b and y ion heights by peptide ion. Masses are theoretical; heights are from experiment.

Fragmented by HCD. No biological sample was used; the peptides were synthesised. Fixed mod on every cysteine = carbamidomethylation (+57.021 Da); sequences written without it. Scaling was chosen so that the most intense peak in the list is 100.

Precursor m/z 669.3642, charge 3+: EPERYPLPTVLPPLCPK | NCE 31
1) 147.113, 2 (y1)
2) 227.103, 1 (b2)
3) 244.166, 3 (y2)
4) 307.670, 3 (y5(2+))
5) 356.197, 23 (y6(2+))
6) 386.685, 1 (b6(2+))
7) 404.196, 5 (y3)
8) 412.739, 1 (y7(2+))
9) 443.227, 1 (b7(2+))
10) 491.753, 1 (b8(2+))
11) 512.246, 1 (b4)
12) 517.280, 1 (y4)
13) 542.277, 2 (b9(2+))
14) 561.323, 2 (y10(2+))
15) 591.811, 3 (b10(2+))
16) 614.333, 17 (y5)
17) 648.353, 1 (b11(2+))
18) 675.310, 2 (b5)
19) 711.386, 100 (y6)
20) 772.362, 1 (b6)
21) 824.470, 12 (y7)
22) 885.446, 16 (b7)
23) 890.495, 1 (y15(2+))
24) 923.538, 4 (y8)
25) 1024.586, 3 (y9)
26) 1083.547, 4 (b9)
27) 1121.639, 6 (y10)
28) 1182.615, 6 (b10)
29) 1295.699, 3 (b11)

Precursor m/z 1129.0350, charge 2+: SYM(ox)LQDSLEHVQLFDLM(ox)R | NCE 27
1) 175.119, 29 (y1)
2) 322.154, 13 (y2)
3) 398.138, 61 (b3)
4) 435.238, 100 (y3)
5) 511.222, 30 (b4)
6) 550.265, 63 (y4)
7) 639.281, 15 (b5)
8) 697.334, 55 (y5)
9) 752.385, 21 (y12(2+))
10) 754.308, 31 (b6)
11) 810.418, 58 (y6)
12) 841.340, 12 (b7)
13) 873.928, 11 (y14(2+))
14) 930.470, 36 (y15(2+))
15) 938.476, 91 (y7)
16) 1003.987, 24 (y16(2+))
17) 1037.545, 66 (y8)
18) 1085.519, 22 (y17(2+))
19) 1174.604, 78 (y9)
20) 1220.525, 33 (b10)
21) 1303.646, 59 (y10)
22) 1319.594, 53 (b11)
23) 1416.730, 16 (y11)
24) 1447.652, 30 (b12)
25) 1503.762, 44 (y12)
26) 1560.736, 29 (b13)
27) 1618.789, 31 (y13)
28) 1746.848, 14 (y14)
29) 1822.832, 32 (b15)

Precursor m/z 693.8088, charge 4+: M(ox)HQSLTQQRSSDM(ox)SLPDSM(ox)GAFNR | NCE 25
1) 175.119, 2 (y1)
2) 285.102, 5 (b2)
3) 289.162, 2 (y2)
4) 307.142, 2 (b5(2+))
5) 356.166, 3 (y6(2+))
6) 357.666, 2 (b6(2+))
7) 399.682, 4 (y7(2+))
8) 413.160, 2 (b3)
9) 436.230, 7 (y3)
10) 500.192, 1 (b4)
11) 505.722, 100 (y9(2+))
12) 521.561, 7 (b13(3+))
13) 550.572, 8 (b14(3+))
14) 562.264, 4 (y10(2+))
15) 563.775, 3 (b9(2+))
16) 564.289, 21 (y5)
17) 588.266, 2 (b15(3+))
18) 605.780, 2 (y11(2+))
19) 613.276, 3 (b5)
20) 650.807, 2 (b11(2+))
21) 708.320, 11 (b12(2+))
22) 711.324, 6 (y6)
23) 714.324, 3 (b6)
24) 758.348, 2 (y20(3+))
25) 781.838, 21 (b13(2+))
26) 798.356, 10 (y7)
27) 825.354, 76 (b14(2+))
28) 842.383, 3 (b7)
29) 881.896, 37 (b15(2+))
30) 913.383, 5 (y8)
31) 987.936, 4 (b17(2+))
32) 1010.436, 77 (y9)

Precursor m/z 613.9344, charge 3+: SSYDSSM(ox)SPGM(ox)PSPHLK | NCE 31
1) 147.113, 8 (y1)
2) 175.071, 28 (b2)
3) 260.197, 9 (y2)
4) 338.135, 1 (b3)
5) 339.700, 13 (y6(2+))
6) 397.256, 5 (y3)
7) 413.218, 5 (y7(2+))
8) 453.162, 6 (b4)
9) 490.255, 31 (y9(2+))
10) 494.309, 29 (y4)
11) 533.771, 9 (y10(2+))
12) 540.194, 1 (b5)
13) 581.341, 6 (y5)
14) 607.289, 6 (y11(2+))
15) 650.805, 7 (y12(2+))
16) 678.393, 100 (y6)
17) 694.321, 14 (y13(2+))
18) 751.834, 13 (y14(2+))
19) 825.429, 6 (y7)
20) 833.366, 14 (y15(2+))
21) 861.293, 2 (b8)
22) 882.450, 12 (y8)
23) 979.503, 43 (y9)
24) 1015.367, 5 (b10)
25) 1066.535, 15 (y10)
26) 1213.570, 2 (y11)

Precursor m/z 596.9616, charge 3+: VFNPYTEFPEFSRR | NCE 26
1) 175.119, 1 (y1)
2) 247.144, 18 (b2)
3) 283.164, 1 (y4(2+))
4) 361.187, 8 (b3)
5) 396.212, 1 (y6(2+))
6) 469.746, 3 (y7(2+))
7) 534.267, 3 (y8(2+))
8) 565.320, 1 (y4)
9) 584.791, 7 (y9(2+))
10) 666.323, 8 (y10(2+))
11) 714.849, 100 (y11(2+))
12) 771.870, 84 (y12(2+))
13) 791.416, 1 (y6)
14) 845.405, 18 (y13(2+))
15) 851.393, 9 (b7)
16) 938.484, 1 (y7)

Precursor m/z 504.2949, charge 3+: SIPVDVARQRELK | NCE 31
1) 147.113, 1 (y1)
2) 201.123, 7 (b2)
3) 260.197, 1 (y2)
4) 298.176, 1 (b3)
5) 389.239, 1 (y3)
6) 415.254, 1 (y6(2+))
7) 419.743, 1 (b8(2+))
8) 450.772, 1 (y7(2+))
9) 500.307, 5 (y8(2+))
10) 557.820, 13 (y9(2+))
11) 607.354, 11 (y10(2+))
12) 626.344, 1 (b11(2+))
13) 655.881, 100 (y11(2+))
14) 673.399, 1 (y5)

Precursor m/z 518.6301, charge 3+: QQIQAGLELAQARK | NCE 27
1) 147.113, 3 (y1)
2) 251.658, 1 (y4(2+))
3) 257.124, 11 (b2)
4) 287.177, 6 (y5(2+))
5) 303.214, 2 (y2)
6) 343.719, 13 (y6(2+))
7) 370.208, 9 (b3)
8) 374.251, 8 (y3)
9) 408.240, 12 (y7(2+))
10) 464.782, 5 (y8(2+))
11) 493.293, 58 (y9(2+))
12) 498.267, 1 (b4)
13) 502.310, 23 (y4)
14) 528.812, 96 (y10(2+))
15) 569.304, 1 (b5)
16) 573.347, 42 (y5)
17) 592.841, 100 (y11(2+))
18) 626.326, 6 (b6)
19) 649.383, 86 (y12(2+))
20) 686.431, 27 (y6)
21) 704.389, 5 (b13(2+))
22) 713.412, 7 (y13(2+))
23) 739.410, 4 (b7)
24) 815.473, 17 (y7)
25) 868.452, 5 (b8)
26) 928.557, 2 (y8)
27) 985.579, 6 (y9)
28) 1056.616, 7 (y10)

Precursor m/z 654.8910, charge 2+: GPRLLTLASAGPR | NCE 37
1) 155.081, 32 (b2)
2) 175.119, 44 (y1)
3) 272.172, 13 (y2)
4) 311.183, 43 (b3)
5) 329.193, 12 (y3)
6) 400.230, 14 (y4)
7) 424.267, 7 (b4)
8) 487.262, 19 (y5)
9) 537.351, 9 (b5)
10) 558.299, 34 (y6)
11) 577.854, 16 (y11(2+))
12) 626.380, 13 (y12(2+))
13) 638.398, 8 (b6)
14) 671.383, 39 (y7)
15) 751.482, 8 (b7)
16) 772.431, 100 (y8)
17) 822.520, 15 (b8)
18) 885.515, 99 (y9)
19) 909.552, 18 (b9)
20) 980.589, 31 (b10)
21) 998.599, 84 (y10)
22) 1037.610, 43 (b11)
23) 1134.663, 6 (b12)

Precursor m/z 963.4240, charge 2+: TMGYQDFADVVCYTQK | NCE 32
1) 147.113, 10 (y1)
2) 233.095, 55 (b2)
3) 275.171, 15 (y2)
4) 290.117, 83 (b3)
5) 376.219, 44 (y3)
6) 453.180, 10 (b4)
7) 539.282, 39 (y4)
8) 581.239, 6 (b5)
9) 696.266, 11 (b6)
10) 699.313, 100 (y5)
11) 798.381, 63 (y6)
12) 818.869, 2 (y13(2+))
13) 897.450, 32 (y7)
14) 1012.477, 64 (y8)
15) 1029.398, 4 (b9)
16) 1083.514, 68 (y9)
17) 1230.582, 43 (y10)
18) 1345.609, 57 (y11)
19) 1473.668, 20 (y12)
20) 1636.731, 2 (y13)
21) 1693.753, 11 (y14)